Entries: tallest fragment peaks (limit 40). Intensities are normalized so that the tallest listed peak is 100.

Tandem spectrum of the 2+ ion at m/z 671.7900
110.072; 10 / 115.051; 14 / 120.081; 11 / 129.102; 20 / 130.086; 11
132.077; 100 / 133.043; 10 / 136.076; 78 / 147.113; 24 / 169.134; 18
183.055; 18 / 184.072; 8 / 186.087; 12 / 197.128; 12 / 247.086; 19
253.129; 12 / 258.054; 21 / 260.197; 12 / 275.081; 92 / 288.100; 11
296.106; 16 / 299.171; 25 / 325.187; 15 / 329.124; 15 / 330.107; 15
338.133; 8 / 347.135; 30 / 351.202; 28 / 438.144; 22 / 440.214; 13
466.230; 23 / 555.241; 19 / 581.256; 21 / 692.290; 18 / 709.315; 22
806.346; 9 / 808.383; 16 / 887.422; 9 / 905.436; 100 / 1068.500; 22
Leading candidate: NC[Carbamidomethyl]YPVQDDGFK (confident, 99%)
PTMs: carbamidomethylation on C2
Formula: C58H83N15O20S
Precursor mass error: -0.4 ppm
Explained intensity: 67%
Source protein: Histone deacetylase 6 isoform X1 (LOC118273545, A0A9R0EZ38)
Organism: Spodoptera frugiperda
Interpreted peaks:
110.072; 10 [?] / 115.051; 14 [?] / 120.081; 11 [imm. F] / 129.102; 20 [y1-18] / 130.086; 11 [y1-17]
132.077; 100 [?] / 133.043; 10 [imm. C(cam)] / 136.076; 78 [imm. Y] / 147.113; 24 [y1] / 169.134; 18 [internal PV-28]
183.055; 18 [?] / 184.072; 8 [?] / 186.087; 12 [?] / 197.128; 12 [internal PV] / 247.086; 19 [a2]
253.129; 12 [?] / 258.054; 21 [b2-17] / 260.197; 12 [?] / 275.081; 92 [b2] / 288.100; 11 [?]
296.106; 16 [?] / 299.171; 25 [?] / 325.187; 15 [internal PVQ] / 329.124; 15 [?] / 330.107; 15 [?]
338.133; 8 [?] / 347.135; 30 [?] / 351.202; 28 [y3] / 438.144; 22 [b3] / 440.214; 13 [internal PVQD]
466.230; 23 [y4] / 555.241; 19 [internal PVQDD] / 581.256; 21 [y5] / 692.290; 18 [y6-17] / 709.315; 22 [y6]
806.346; 9 [?] / 808.383; 16 [y7] / 887.422; 9 [y8-18] / 905.436; 100 [y8] / 1068.500; 22 [y9]

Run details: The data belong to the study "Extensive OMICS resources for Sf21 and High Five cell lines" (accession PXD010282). Species listed for the study: Spodoptera frugiperda and Trichoplusia ni. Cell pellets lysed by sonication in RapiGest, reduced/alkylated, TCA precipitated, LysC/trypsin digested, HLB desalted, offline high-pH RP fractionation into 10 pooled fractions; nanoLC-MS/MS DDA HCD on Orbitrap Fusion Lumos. Experimental condition: strain: Sf21; material: cells; extract: tryptic peptides, high pH reversed-phase prefractionated; method: MaxQuant Andromeda peak list, HCD FTMS. Cleavage enzyme: trypsin. Fragments with a clear isotope pattern were recalculated as singly charged ions.